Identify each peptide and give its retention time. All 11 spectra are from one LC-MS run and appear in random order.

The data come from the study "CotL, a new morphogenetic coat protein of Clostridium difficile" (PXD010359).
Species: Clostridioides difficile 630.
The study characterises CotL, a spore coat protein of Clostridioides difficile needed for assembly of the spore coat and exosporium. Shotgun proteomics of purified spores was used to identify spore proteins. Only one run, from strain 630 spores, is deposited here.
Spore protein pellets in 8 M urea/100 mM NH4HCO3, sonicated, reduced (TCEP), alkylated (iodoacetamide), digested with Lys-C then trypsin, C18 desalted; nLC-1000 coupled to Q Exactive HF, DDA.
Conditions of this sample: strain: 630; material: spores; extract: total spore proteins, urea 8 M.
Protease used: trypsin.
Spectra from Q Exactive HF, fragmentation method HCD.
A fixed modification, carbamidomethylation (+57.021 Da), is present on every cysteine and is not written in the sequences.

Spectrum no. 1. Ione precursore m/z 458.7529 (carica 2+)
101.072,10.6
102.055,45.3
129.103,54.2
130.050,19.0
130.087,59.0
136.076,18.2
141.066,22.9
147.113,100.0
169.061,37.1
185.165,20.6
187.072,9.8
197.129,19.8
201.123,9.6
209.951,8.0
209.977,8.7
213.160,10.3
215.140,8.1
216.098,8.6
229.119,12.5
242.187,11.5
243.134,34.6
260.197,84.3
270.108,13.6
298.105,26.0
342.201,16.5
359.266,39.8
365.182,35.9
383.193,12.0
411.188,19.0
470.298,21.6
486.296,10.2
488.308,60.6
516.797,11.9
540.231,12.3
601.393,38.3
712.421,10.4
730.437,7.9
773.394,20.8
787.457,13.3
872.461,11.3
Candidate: EGELEVLK
Certainty: almost certain, 98%
Marked peaks: {"147.113": "y1", "260.197": "y2", "488.308": "y4", "130.087": "y1-NH3", "129.103": "y1-H2O", "102.055": "a1", "359.266": "y3", "601.393": "y5", "169.061": "b2-H2O", "243.134": "internal EL", "298.105": "b3-H2O", "470.298": "y4-H2O", "185.165": "internal VL-CO", "411.188": "b4-H2O", "342.201": "internal LEV", "787.457": "y7", "229.119": "internal EV", "540.231": "b5-H2O", "242.187": "y2-H2O", "712.421": "y6-H2O", "213.160": "internal VL", "187.072": "b2", "201.123": "internal EV-CO", "215.140": "internal EL-CO", "730.437": "y6"}
Elution time: 45.0 minutes

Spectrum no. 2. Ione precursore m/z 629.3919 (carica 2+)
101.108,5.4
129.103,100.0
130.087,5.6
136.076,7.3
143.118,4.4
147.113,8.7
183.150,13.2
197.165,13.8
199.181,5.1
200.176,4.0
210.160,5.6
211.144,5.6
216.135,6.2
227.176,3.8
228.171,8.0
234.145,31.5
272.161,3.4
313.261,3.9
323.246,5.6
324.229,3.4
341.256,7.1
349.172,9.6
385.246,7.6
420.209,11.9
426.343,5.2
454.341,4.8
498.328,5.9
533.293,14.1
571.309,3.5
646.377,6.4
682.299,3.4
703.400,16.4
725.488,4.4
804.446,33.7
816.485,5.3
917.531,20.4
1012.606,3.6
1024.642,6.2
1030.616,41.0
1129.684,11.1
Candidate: KVLLTGILADSK
Certainty: almost certain, 99%
Marked peaks: {"129.103": "y1-H2O", "1030.616": "y10", "804.446": "y8", "234.145": "y2", "917.531": "y9", "703.400": "y7", "533.293": "y5", "420.209": "y4", "1129.684": "y11", "349.172": "y3", "147.113": "y1", "228.171": "b2", "385.246": "internal LLTG", "341.256": "b3", "646.377": "y6", "216.135": "y2-H2O", "1024.642": "b10", "210.160": "b2-H2O", "323.246": "b3-H2O", "130.087": "y1-NH3", "211.144": "b2-NH3", "101.108": "a1", "426.343": "a4", "199.181": "internal LL-CO", "454.341": "b4", "725.488": "b7", "200.176": "a2", "313.261": "a3", "227.176": "internal LL", "1012.606": "y10-H2O", "272.161": "internal LTG", "324.229": "b3-NH3"}
Elution time: 60.1 minutes

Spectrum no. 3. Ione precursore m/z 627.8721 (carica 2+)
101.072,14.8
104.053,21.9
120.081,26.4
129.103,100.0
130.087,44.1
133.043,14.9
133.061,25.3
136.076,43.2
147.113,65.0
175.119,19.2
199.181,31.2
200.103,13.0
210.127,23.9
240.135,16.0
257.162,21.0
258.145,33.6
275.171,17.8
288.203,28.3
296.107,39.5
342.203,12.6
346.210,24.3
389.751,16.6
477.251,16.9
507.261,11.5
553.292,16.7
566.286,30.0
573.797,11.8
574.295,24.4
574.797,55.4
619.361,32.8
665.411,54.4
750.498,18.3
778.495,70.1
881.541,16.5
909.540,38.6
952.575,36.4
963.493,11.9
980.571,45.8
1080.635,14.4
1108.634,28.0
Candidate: QRVPLAIMAQK
Certainty: almost certain, 99%
Marked peaks: {"129.103": "y1-H2O", "778.495": "b7", "147.113": "y1", "665.411": "b6", "980.571": "b9", "130.087": "y1-NH3", "909.540": "b8", "952.575": "a9", "258.145": "y2-NH3", "619.361": "precursor-NH3^2", "1108.634": "b10", "346.210": "y3", "104.053": "imm. M", "257.162": "y2-H2O", "750.498": "a7", "275.171": "y2", "477.251": "y4", "389.751": "b7^2", "881.541": "a8", "101.072": "a1", "1080.635": "a10", "200.103": "internal AQ"}
Elution time: 47.9 minutes

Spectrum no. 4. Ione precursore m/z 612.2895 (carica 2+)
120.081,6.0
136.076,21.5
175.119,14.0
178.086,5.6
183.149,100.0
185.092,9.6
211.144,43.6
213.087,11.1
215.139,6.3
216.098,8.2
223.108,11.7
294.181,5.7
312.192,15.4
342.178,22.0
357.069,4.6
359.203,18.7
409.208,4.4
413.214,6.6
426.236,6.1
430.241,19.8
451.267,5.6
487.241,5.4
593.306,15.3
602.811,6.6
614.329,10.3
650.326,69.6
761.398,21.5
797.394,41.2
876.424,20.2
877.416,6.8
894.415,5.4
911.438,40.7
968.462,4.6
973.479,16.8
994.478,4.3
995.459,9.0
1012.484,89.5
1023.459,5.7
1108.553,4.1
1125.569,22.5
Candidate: YSPDFYIYR
Certainty: almost certain, 99%
Marked peaks: {"136.076": "imm. Y", "761.398": "y5", "876.424": "y6", "973.479": "y7", "175.119": "y1", "223.108": "a2", "614.329": "y4", "120.081": "imm. F", "451.267": "y3", "487.241": "y7^2"}
Elution time: 65.1 minutes

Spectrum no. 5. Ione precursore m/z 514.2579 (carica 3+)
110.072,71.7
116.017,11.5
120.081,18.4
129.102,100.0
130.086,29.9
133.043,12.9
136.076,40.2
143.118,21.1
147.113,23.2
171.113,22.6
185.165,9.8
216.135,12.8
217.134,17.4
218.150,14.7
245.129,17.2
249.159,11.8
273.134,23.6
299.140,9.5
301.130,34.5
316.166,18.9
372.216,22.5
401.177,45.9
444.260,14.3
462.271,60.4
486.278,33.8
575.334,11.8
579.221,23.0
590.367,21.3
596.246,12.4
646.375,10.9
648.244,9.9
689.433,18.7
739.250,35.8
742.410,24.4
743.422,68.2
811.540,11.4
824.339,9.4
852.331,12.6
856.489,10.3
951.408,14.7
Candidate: HYYDCIVKPFAK
Certainty: almost certain, 99%
Marked peaks: {"129.102": "y1-H2O", "110.072": "imm. H", "462.271": "y4", "136.076": "imm. Y", "739.250": "b5", "301.130": "b2", "130.086": "y1-NH3", "273.134": "a2", "147.113": "y1", "579.221": "b4", "590.367": "y5", "316.166": "internal PFA", "689.433": "y6", "120.081": "imm. F", "217.134": "internal PF-CO", "245.129": "internal PF", "218.150": "y2", "951.408": "b7", "444.260": "y4-H2O", "133.043": "imm. C(cam)", "852.331": "b6", "824.339": "a6"}
Elution time: 50.1 minutes

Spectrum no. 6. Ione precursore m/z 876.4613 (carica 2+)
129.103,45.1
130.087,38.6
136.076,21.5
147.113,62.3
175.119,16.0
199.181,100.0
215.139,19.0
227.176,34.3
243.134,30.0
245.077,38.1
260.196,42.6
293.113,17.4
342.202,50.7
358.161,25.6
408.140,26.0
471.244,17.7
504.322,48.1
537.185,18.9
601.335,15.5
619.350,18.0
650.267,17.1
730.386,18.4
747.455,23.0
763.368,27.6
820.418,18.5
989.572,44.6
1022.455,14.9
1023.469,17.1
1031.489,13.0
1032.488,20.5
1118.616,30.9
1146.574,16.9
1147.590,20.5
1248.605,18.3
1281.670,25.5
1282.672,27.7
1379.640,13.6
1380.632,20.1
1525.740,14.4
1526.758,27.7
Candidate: LLDEYEIEKDMLLK
Certainty: almost certain, 99%
Marked peaks: {"199.181": "a2", "147.113": "y1", "342.202": "b3", "504.322": "y4", "129.103": "y1-H2O", "989.572": "y8", "260.196": "y2", "130.087": "y1-NH3", "245.077": "internal DE", "227.176": "b2", "1118.616": "y9", "243.134": "internal EI", "1282.672": "y10+i", "763.368": "y12^2", "408.140": "internal DEY", "358.161": "internal LDE", "1281.670": "y10", "747.455": "y6", "136.076": "imm. Y", "1380.632": "b11+i", "215.139": "internal EI-CO", "537.185": "internal DEYE", "1248.605": "b10", "619.350": "y5", "471.244": "b4", "293.113": "internal EY", "601.335": "y5-H2O", "1525.740": "y12", "1379.640": "b11"}
Elution time: 80.5 minutes

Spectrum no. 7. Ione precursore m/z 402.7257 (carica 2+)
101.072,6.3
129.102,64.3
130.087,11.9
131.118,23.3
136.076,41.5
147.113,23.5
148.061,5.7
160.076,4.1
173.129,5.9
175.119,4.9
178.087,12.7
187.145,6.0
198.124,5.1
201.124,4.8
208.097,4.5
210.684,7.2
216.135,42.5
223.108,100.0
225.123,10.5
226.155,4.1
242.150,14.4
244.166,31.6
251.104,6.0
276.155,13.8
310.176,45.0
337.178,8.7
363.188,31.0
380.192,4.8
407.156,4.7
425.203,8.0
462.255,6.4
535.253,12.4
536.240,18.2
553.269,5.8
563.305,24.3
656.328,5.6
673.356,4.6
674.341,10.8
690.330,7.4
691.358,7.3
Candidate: IQTVSKE
Certainty: almost certain, 99%
Marked peaks: {"363.188": "y3", "563.305": "y5", "242.150": "b2", "276.155": "y2", "674.341": "y6-NH3", "225.123": "b2-NH3", "337.178": "y6-H2O^2", "691.358": "y6", "462.255": "y4", "101.072": "imm. Q", "148.061": "y1", "673.356": "y6-H2O"}
Elution time: 16.2 minutes

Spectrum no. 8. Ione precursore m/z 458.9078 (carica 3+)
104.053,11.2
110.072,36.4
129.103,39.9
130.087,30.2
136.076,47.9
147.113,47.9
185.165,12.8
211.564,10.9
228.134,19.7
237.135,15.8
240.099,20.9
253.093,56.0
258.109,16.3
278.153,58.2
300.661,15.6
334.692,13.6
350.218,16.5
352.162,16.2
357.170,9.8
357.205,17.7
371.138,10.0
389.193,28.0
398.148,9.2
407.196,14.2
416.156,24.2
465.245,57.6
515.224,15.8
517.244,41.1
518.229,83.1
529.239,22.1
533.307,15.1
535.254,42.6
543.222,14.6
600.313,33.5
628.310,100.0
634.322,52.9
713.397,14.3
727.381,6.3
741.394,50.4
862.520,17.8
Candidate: IVHDYLVQEMK
Certainty: almost certain, 99%
Marked peaks: {"628.310": "b5", "518.229": "y4-NH3", "278.153": "y2", "465.245": "b4", "253.093": "internal HD", "634.322": "y5", "741.394": "b6", "147.113": "y1", "136.076": "imm. Y", "535.254": "y4", "517.244": "y4-H2O", "129.103": "y1-H2O", "110.072": "imm. H", "600.313": "a5", "130.087": "y1-NH3", "416.156": "internal HDY", "529.239": "internal HDYL", "240.099": "internal QE-H2O", "228.134": "internal VQ", "350.218": "b3", "258.109": "internal QE", "352.162": "internal VHD", "515.224": "internal VHDY", "237.135": "internal VH", "713.397": "a6", "407.196": "y3", "185.165": "a2", "104.053": "imm. M"}
Elution time: 45.3 minutes

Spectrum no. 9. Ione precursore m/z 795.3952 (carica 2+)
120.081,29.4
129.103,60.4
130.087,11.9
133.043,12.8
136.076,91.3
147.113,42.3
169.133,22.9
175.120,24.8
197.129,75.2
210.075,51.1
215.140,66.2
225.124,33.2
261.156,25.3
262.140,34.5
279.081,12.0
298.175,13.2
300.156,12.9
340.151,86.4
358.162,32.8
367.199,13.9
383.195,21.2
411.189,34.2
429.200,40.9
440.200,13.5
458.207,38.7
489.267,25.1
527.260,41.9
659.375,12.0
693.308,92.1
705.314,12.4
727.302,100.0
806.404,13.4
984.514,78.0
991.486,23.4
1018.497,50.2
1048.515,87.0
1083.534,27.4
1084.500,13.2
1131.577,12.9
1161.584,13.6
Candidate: EIDALGGQM[+15.9949]GLNIDK
Certainty: almost certain, 99%
Marked peaks: {"1048.515": "y10", "340.151": "b3-H2O", "984.514": "y10-CH4SO", "215.140": "a2", "129.103": "y1-H2O", "147.113": "y1", "429.200": "b4", "262.140": "y2", "411.189": "b4-H2O", "225.124": "b2-H2O", "358.162": "b3", "1083.534": "b11-H2O", "489.267": "y4", "991.486": "y9", "1161.584": "y11", "806.404": "y7", "1084.500": "b11-NH3", "300.156": "internal IDA", "659.375": "y6", "130.087": "y1-NH3"}
Elution time: 59.8 minutes

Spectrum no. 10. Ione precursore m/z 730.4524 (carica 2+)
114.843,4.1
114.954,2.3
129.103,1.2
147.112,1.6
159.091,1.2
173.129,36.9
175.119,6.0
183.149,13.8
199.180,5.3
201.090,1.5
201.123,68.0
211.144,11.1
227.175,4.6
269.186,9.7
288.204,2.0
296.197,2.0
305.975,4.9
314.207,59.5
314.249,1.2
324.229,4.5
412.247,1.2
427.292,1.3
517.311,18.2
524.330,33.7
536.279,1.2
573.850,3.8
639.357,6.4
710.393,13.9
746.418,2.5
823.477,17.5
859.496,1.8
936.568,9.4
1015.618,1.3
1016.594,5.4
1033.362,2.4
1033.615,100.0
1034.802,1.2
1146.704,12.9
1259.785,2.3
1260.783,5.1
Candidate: SIILPLLADHVLR
Certainty: almost certain, 99%
Marked peaks: {"1033.615": "y9", "201.123": "b2", "314.207": "b3", "173.129": "a2", "524.330": "y4", "517.311": "y9^2", "823.477": "y7", "710.393": "y6", "183.149": "internal LP-CO", "1146.704": "y10", "211.144": "internal LP", "936.568": "b9", "639.357": "y5", "175.119": "y1", "1016.594": "y9-NH3", "199.180": "internal II-CO", "227.175": "internal II", "324.229": "internal ILP", "573.850": "y10^2", "1259.785": "y11", "296.197": "b3-H2O", "288.204": "y2", "427.292": "b4", "412.247": "y7^2"}
Elution time: 99.3 minutes

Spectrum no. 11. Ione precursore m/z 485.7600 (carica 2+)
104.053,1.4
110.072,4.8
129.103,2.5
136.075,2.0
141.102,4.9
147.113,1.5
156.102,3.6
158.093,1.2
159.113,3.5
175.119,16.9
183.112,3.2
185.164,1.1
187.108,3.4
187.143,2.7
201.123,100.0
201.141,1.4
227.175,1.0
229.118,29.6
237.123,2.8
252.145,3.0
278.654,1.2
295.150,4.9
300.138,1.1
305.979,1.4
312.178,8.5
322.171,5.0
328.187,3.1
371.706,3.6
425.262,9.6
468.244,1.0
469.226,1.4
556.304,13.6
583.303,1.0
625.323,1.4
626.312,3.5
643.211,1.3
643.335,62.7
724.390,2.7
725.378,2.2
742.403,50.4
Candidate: DIVSMIHR
Certainty: almost certain, 99%
Marked peaks: {"201.123": "a2", "643.335": "y5", "742.403": "y6", "229.118": "b2", "175.119": "y1", "556.304": "y4", "425.262": "y3", "312.178": "y2", "322.171": "y5^2", "295.150": "y2-NH3", "110.072": "imm. H", "371.706": "y6^2", "159.113": "internal VS-CO", "626.312": "y5-NH3", "187.108": "internal VS", "328.187": "b3", "724.390": "y6-H2O", "725.378": "y6-NH3", "469.226": "internal SMIH", "625.323": "y5-H2O", "104.053": "imm. M", "278.654": "y4^2", "158.093": "y1-NH3"}
Elution time: 50.3 minutes